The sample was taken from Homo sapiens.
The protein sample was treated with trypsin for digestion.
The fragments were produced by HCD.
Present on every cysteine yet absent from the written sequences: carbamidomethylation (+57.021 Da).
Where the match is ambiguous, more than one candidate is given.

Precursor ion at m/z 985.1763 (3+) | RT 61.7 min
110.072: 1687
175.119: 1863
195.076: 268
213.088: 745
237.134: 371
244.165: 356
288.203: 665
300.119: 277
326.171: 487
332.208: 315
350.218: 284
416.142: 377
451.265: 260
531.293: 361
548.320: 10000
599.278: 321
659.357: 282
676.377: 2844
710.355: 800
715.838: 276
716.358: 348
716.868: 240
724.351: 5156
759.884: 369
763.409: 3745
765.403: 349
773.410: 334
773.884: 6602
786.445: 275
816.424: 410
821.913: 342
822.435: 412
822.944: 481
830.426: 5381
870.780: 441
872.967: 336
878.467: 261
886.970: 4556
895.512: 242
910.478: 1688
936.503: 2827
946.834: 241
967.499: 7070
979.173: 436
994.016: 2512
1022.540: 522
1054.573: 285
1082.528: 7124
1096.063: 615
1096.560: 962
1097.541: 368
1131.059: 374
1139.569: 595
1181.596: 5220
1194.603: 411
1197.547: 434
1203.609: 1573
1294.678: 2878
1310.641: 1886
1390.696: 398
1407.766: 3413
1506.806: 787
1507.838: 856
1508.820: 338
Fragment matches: immonium H at 110.072, y(1)+ at 175.119, internal HV at 237.134, y(2)+ at 288.203, internal LHV at 350.218, b(4)+ at 416.142, y(3)+ at 451.265, y(4)-NH3+ at 531.293, y(4)+ at 548.320, b(12)++ at 599.278, y(5)-NH3+ at 659.357, y(5)+ at 676.377, b(14)-NH3++ at 715.838, b(14)++ at 724.351, y(6)+ at 763.409, b(15)++ at 773.884, b(16)-NH3++ at 821.913, b(16)++ at 830.426, b(17)++ at 886.970, y(7)+ at 910.478, b(18)++ at 936.503, y(26)+++ at 946.834, y(8)+ at 967.499, parent-H2O+++ at 979.173, b(19)++ at 994.016, y(9)+ at 1082.528, b(21)++ at 1096.063, b(21)++ 13C at 1096.560, b(22)-NH3++ at 1131.059, b(22)++ at 1139.569, y(10)+ at 1181.596, b(23)-H2O++ at 1194.603, b(12)+ at 1197.547, b(23)++ at 1203.609, y(11)+ at 1294.678, b(13)+ at 1310.641, y(12)+ at 1407.766
Rank 1: DNGEPPRSATATLHVLLVDGFSQPYLR - 99%
Calculated mass: 2952.5094 Da | Error: -0.8 ppm | Bonds covered: 17 of 26 | Protein: Protocadherin beta-7 (PCDHB7, Q9Y5E2) | Location: 646-672 | Measured neutral mass: 2952.507 Da